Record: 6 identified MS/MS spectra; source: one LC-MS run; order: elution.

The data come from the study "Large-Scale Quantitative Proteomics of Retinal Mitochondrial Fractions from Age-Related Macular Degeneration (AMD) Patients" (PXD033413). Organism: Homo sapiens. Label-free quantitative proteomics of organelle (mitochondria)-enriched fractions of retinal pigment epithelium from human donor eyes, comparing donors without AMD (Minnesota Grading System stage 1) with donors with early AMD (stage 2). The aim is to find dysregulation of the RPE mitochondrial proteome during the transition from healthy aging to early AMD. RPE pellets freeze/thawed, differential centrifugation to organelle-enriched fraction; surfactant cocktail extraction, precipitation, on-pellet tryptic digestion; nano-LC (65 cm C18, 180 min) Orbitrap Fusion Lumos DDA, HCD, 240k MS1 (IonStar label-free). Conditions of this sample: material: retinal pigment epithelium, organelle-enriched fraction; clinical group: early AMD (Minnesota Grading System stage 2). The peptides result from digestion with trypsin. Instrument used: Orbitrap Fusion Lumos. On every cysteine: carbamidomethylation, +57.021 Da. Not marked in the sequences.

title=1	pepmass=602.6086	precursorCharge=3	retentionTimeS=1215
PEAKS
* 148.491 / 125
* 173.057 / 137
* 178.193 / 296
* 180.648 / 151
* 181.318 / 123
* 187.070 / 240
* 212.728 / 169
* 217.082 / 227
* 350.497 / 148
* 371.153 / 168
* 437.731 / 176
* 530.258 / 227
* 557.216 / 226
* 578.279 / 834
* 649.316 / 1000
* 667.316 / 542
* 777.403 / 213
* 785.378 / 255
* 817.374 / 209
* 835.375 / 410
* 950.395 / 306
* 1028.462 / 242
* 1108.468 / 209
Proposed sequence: KAGGTDAPSAN[Deamidated]GEAGGESTK, probability 0.90
Precursor error: -2.0 ppm | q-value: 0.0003 | Protein: DnaJ homolog subfamily B member 12 (DNAJB12, Q9NXW2)
Identified fragments: y7 649.316; y6 578.279; y9 835.375; y10 950.395; b9 785.378; b12 1028.462; DA internal 187.070; b6 530.258; TD internal 217.082; PSAN[Deamidated]GE internal 557.216; y12 1108.468; y9-H2O 817.374; DAPS internal 371.153; N[Deamidated]G internal 173.057

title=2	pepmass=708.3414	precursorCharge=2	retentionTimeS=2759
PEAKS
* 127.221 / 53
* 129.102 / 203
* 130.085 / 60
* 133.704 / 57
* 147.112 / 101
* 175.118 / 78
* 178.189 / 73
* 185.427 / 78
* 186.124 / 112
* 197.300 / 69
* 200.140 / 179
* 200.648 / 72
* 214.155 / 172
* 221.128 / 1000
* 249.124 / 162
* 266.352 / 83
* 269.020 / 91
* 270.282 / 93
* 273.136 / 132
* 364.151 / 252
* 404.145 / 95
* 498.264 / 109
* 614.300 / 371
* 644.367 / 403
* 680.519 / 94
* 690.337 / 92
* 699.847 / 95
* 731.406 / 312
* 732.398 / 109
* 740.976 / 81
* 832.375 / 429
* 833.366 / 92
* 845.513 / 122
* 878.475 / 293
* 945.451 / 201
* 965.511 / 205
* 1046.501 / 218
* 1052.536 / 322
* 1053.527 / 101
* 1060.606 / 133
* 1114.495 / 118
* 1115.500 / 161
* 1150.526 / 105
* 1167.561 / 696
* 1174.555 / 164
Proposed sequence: TFDSSFSPNTGKK, probability 0.99
Precursor error: -3.3 ppm | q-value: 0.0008 | Protein: Non-selective voltage-gated ion channel VDAC1 (VDAC1, P21796)
Identified fragments: a2 221.128; y11 1167.561; y6 644.367; y10 1052.536; y7 731.406; y8 878.475; b3 364.151; y9 965.511; y1-H2O 129.102; b2 249.124; GK internal 186.124; PNTGK internal 498.264; y11-NH3 1150.526; y1 147.112; y1-NH3 130.085

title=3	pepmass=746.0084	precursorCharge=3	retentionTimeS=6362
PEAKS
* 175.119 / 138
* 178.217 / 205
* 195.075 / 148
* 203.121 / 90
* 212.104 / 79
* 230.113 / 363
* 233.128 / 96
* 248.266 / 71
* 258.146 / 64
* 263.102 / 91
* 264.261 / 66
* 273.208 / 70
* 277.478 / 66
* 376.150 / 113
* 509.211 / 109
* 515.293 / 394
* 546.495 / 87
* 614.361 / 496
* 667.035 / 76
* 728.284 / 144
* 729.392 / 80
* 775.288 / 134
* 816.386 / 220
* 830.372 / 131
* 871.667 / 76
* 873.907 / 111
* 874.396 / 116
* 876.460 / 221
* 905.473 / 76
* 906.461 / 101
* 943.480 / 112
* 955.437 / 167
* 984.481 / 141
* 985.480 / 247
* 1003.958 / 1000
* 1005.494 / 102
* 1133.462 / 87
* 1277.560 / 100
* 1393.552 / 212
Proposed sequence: TQPYDVYDQVEFDVPVGSR plus a sodium ion in place of a proton (+21.982 Da), site not determined, probability 0.90
Protein: NADH dehydrogenase [ubiquinone] iron-sulfur protein 2, mitochondrial (NDUFS2, O75306)
Identified fragments: y17(2+) 1003.958; y6 614.361; y5 515.293; b2 230.113; y8 876.460; y14(2+) 816.386; y16(2+) 955.437; y1 175.119; PYDVYD[Cation:Na] internal 775.288; PYD internal 376.150; y15(2+) 873.907; y9 1005.494; FD internal 263.102; y7 729.392; b2-H2O 212.104; y5(2+) 258.146

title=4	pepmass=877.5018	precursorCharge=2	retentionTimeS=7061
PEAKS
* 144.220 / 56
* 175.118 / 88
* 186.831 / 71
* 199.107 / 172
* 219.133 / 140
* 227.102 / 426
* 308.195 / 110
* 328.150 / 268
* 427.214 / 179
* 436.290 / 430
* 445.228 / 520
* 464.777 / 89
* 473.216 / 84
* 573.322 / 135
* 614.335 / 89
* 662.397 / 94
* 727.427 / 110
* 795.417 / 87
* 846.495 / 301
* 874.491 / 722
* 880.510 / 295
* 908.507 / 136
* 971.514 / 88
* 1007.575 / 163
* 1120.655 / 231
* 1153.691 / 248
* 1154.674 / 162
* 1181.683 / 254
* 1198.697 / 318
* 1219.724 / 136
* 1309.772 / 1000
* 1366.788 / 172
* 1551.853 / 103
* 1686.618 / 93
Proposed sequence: VRFPNLFPPLKPETV, probability 0.90
Precursor error: -2.1 ppm | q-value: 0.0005 | Protein: Short-chain dehydrogenase/reductase 3 (DHRS3, O75911)
Identified fragments: b11 1309.772; b7 874.491; y4 445.228; PPLK internal 436.290; PE internal 227.102; a7 846.495; y8 880.510; PET internal 328.150; b10 1181.683; a10 1153.691; y4-H2O 427.214; PE-CO internal 199.107; y2 219.133; y5 573.322; PPL internal 308.195; b6 727.427; b5 614.335

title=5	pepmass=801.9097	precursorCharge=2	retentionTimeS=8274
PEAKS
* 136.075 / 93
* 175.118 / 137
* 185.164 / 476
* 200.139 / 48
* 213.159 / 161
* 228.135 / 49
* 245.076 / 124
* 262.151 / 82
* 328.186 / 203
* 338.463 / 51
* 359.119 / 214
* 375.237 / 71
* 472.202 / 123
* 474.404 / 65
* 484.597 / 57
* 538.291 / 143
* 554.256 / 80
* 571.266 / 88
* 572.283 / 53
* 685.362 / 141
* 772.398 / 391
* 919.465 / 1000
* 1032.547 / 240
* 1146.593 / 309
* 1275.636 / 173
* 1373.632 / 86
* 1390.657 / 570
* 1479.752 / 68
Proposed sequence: LVDQ[Deamidated]NIFSFYLSR, probability 0.95; alternatively LVDQN[Deamidated]IFSFYLSR, probability 0.05
Same sequence; the site is what is uncertain.
Precursor error: -2.6 ppm | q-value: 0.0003 | Protein: Cathepsin D (CTSD, P07339)
Identified fragments (first sequence): y7 919.465; y11 1390.657; a2 185.164; y6 772.398; y9 1146.593; y8 1032.547; DQ[Deamidated]N internal 359.119; b3 328.186; y10 1275.636; b2 213.159; y4 538.291; y5 685.362; y1 175.118; DQ[Deamidated] internal 245.076; DQ[Deamidated]NI internal 472.202; immonium Y 136.075; b5 571.266; y11-NH3 1373.632; y2 262.151; y3 375.237; NI internal 228.135; NI-CO internal 200.139

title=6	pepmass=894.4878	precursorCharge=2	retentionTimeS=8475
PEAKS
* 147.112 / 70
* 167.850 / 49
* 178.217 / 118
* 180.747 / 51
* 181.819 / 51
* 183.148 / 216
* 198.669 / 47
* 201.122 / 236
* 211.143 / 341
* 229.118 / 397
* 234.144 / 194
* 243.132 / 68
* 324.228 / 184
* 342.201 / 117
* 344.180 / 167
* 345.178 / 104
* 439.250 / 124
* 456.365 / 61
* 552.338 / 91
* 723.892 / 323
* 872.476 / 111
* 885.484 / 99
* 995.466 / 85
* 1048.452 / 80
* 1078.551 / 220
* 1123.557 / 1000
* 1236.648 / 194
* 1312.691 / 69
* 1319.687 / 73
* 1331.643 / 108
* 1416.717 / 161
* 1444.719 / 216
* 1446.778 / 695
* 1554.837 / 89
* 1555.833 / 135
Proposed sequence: DLLPLLPGTIAGEIESK with a sodium ion in place of a proton (+21.982 Da) (unlocalised), probability 0.90
Protein: Integrin beta-8 (ITGB8, P26012)
Identified fragments: y11 1123.557; y14 1446.778; b2 229.118; LP internal 211.143; y14(2+) 723.892; a2 201.122; LP-CO internal 183.148; y2 234.144; y12 1236.648; LLP internal 324.228; b15 isotope 1555.833; b4 439.250; b3 342.201; y3-H2O 345.178; p-H2O(2+) 885.484; b5 552.338; b15 1554.837; y1 147.112; IE internal 243.132